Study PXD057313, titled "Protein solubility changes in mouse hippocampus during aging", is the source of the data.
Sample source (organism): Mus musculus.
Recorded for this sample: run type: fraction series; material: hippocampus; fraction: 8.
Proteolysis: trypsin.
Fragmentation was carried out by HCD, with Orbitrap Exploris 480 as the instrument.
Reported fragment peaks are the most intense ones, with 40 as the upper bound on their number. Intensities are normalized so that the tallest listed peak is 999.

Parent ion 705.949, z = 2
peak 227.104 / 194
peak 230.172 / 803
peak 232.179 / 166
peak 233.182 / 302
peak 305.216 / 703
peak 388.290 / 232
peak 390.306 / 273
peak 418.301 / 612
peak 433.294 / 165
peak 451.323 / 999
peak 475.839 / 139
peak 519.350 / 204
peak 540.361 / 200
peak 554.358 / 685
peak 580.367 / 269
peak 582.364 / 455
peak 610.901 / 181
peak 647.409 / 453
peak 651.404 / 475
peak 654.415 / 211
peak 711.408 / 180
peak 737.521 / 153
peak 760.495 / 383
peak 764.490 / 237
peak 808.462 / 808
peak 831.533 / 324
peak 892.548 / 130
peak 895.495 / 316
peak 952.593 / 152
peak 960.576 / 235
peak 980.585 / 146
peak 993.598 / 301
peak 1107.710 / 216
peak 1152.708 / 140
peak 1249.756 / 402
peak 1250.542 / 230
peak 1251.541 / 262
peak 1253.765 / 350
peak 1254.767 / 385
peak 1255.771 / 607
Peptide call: (+304.21)-LTQLAEK(+304.21) - more likely than not / (+304.21)-ITQLAEK(+304.21) - less likely
Measured neutral mass: 1409.883 Da
Fragment annotation, taking the likeliest candidate: 451.323 is y1, 305.216 is whole tag, 418.301 is b1, 651.404 is y3, 647.409 is b3, 760.495 is b4, 831.533 is b5, 993.598 is y6, 390.306 is a1, 580.367 is y2, 764.490 is y4, 960.576 is b6, 519.350 is b2, 892.548 is y5